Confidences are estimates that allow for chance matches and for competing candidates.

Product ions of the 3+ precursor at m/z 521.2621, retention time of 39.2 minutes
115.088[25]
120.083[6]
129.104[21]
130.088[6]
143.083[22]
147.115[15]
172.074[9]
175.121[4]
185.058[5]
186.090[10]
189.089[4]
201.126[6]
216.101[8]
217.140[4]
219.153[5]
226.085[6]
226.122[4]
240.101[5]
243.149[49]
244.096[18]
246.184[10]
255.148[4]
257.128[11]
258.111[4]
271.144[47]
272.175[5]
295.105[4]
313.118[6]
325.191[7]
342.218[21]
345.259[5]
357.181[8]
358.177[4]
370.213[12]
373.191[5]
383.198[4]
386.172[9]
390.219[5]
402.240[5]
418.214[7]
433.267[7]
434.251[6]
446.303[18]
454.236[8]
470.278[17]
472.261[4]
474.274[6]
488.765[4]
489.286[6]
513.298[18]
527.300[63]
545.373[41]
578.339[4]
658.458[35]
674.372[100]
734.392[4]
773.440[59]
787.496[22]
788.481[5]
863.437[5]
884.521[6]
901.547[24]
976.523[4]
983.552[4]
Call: DNGAEVIESKDWAK
Match confidence: good
Mods: none | Theoretical neutral mass: 1560.7420 Da | Explained intensity: 7% | Bonds covered: 4 of 13 | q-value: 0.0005 | From protein: Small ribosomal subunit protein bS6 (rpsF, A0A2R8A4M3) | Location: 35-48 | Organism: Carnobacterium divergens | Measured neutral mass: 1560.764 Da
Identified fragments:
y1-H2O 129.104
y1-NH3 130.088
y1 147.115
y2-NH3 201.126
y8++ 488.765
y6 734.392
y7 863.437
y8 976.523

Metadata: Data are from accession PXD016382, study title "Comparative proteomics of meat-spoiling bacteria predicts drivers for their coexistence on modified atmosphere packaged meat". Experimental condition: material: bacterial cells; medium: meat simulation medium; time: exponential growth phase. Proteolysis: trypsin. How were the spectra acquired? On Q Exactive HF-X, using HCD.